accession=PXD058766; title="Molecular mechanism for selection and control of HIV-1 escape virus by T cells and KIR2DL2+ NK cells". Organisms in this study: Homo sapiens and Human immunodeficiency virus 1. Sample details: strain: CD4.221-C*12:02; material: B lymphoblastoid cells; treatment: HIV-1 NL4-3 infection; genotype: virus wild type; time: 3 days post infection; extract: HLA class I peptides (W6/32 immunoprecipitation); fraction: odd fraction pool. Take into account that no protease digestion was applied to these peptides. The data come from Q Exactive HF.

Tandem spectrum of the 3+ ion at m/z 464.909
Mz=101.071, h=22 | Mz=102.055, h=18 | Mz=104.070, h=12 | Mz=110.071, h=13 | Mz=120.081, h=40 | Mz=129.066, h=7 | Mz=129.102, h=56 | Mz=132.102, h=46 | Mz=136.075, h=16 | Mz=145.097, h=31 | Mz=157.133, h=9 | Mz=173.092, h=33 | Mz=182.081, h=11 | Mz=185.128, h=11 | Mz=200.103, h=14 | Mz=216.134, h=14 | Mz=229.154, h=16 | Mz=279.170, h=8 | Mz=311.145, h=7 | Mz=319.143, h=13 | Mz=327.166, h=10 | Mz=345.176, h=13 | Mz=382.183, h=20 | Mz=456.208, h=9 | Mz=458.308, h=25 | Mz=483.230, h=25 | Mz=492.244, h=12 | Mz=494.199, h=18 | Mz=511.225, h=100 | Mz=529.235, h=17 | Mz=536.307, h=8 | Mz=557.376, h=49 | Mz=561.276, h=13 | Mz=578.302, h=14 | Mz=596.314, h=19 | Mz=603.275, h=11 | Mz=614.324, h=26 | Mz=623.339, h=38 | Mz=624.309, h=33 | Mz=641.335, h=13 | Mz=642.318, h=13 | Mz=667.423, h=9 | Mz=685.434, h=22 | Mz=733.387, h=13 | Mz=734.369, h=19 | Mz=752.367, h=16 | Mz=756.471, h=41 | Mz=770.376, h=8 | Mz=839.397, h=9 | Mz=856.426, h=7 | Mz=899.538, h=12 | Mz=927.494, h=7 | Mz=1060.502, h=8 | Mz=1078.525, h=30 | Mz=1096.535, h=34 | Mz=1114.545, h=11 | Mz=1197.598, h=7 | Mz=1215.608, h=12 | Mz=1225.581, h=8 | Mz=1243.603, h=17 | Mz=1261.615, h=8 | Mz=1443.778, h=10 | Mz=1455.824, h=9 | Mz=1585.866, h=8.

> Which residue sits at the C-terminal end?
Leucine or isoleucine [L/I].

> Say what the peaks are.
132.10: y_1, 279.17: y_2, 536.31: y_4, 623.34: y_5, 529.24: b_4, 642.32: b_5, 770.38: b_6, 1114.55: b_9, 1261.62: b_10, 733.39: y_6-H2O, 734.37: y_6-NH3, 382.18: b_3-H2O, 511.23: b_4-H2O, 624.31: b_5-H2O, 752.37: b_6-H2O, 839.40: b_7-H2O, 1096.54: b_9-H2O, 1243.60: b_10-H2O, 102.06: a_1, 614.32: a_5, 327.17: SKE-H2O internal, 345.18: SKE internal, 492.24: SKEF internal, 101.07: imm Q, 120.08: imm F

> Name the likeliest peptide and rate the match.
ENRELQSKEFL (confidence 0.99)
Probably mixed in: TAAQVARVL (2+), giving 173.09: b_2, 458.31: y_4, 557.38: y_5, 685.43: y_6, 756.47: y_7